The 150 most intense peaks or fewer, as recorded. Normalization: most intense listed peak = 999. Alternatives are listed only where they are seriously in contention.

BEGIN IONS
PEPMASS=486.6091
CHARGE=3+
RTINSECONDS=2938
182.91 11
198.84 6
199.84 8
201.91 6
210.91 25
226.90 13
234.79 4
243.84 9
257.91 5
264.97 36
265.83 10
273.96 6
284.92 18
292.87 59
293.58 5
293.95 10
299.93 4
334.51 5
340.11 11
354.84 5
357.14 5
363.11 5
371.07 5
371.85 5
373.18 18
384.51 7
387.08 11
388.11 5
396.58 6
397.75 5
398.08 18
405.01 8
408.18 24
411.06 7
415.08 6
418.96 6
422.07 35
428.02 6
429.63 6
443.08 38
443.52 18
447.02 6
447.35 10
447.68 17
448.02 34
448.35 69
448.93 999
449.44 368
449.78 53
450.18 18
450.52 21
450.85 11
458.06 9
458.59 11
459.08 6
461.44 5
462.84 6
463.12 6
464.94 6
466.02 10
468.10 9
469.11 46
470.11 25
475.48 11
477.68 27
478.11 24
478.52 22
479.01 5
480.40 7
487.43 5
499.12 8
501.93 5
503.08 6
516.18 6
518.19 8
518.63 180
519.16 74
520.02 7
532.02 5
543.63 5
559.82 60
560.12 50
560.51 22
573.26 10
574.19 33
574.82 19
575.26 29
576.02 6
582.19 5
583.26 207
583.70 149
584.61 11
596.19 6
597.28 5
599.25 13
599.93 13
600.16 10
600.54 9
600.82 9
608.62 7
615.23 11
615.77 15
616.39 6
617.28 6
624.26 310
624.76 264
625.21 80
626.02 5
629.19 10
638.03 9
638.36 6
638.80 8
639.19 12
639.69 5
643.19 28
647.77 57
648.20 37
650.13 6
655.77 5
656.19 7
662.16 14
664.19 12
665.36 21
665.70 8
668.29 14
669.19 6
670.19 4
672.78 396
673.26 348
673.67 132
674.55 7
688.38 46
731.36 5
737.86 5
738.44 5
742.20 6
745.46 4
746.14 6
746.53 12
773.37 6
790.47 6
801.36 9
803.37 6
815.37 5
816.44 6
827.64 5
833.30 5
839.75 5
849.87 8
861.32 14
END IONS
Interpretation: LPEGFVFAKPQPK
Conf.: 98%
Also possible: nothing close
Mods: none
Chemical formula: C71H108N16O17
Theoretical neutral mass: 1456.8078 Da
Precursor mass error: -1.6 ppm
Explained intensity: 34%
Bond coverage: 4 of 12
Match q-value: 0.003
Fragment assignments: 408.18 y7++ | 448.93 y12+++ | 559.82 y10++ | 624.26 y11++ | 643.19 b6 | 672.78 y12++

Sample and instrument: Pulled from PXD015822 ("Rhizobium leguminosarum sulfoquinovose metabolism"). The sample material stems from Rhizobium cf. leguminosarum. Sample conditions: material: whole cell lysate; treatment: sulfoquinovose. Protein digestion was performed with trypsin. The fragmentation method was CID, and the measurements were made on LTQ Orbitrap Elite. The fragment scans are low resolution (about ±0.5 m/z).